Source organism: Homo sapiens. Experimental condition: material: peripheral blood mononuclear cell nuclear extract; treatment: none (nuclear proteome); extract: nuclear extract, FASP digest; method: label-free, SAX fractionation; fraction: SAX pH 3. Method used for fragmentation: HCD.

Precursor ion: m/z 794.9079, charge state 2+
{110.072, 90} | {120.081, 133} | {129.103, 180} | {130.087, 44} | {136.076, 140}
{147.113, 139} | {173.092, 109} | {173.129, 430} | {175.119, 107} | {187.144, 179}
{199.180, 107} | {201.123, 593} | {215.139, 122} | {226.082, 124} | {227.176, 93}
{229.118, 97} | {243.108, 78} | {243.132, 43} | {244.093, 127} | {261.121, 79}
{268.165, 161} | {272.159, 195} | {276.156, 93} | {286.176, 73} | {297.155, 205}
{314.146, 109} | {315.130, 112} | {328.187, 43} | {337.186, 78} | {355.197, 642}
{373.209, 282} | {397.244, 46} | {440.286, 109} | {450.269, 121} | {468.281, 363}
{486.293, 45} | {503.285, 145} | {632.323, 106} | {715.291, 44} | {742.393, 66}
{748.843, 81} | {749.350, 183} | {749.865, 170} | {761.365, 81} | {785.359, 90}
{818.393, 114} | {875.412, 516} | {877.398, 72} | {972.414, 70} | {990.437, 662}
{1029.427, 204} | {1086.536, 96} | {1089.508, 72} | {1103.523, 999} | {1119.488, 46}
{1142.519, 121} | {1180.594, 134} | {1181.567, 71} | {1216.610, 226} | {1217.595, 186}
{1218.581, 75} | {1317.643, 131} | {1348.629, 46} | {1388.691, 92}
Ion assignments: 1103.523 is y10; 990.437 is y9; 355.197 is b4-H2O; 201.123 is b2; 875.412 is y8; 173.129 is a2; 468.281 is b5-H2O; 373.209 is b4; 1216.610 is y11; 272.159 is b3; 129.103 is y1-H2O; 187.144 is TI-CO internal; 268.165 is LAT-H2O internal; 503.285 is y4; 147.113 is y1; 1317.643 is y12; 244.093 is EN internal; 226.082 is EN-H2O internal; 215.139 is TI internal; 818.393 is y7; 173.092 is AT internal; 199.180 is IL-CO internal; 632.323 is y5; 229.118 is LD internal; 1086.536 is b11; 276.156 is y2; 227.176 is IL internal; 1388.691 is y13; 761.365 is y6; 286.176 is LAT internal; 742.393 is y14-H2O^2+; 486.293 is b5; 130.087 is y1-NH3; 243.132 is LE internal
Candidate: SLATILDGGEENLEK
How sure: very strong, 99%
Mods: none | Molecular formula: C67H113N17O27 | Monoisotopic mass: 1587.7992 Da | Precursor error: +1.3 ppm | Bond coverage: 12 of 14 | Protein's organism: Homo sapiens | Observed mass: 1587.801 Da | Order not shown by the fragments: S1-L2, N12-L13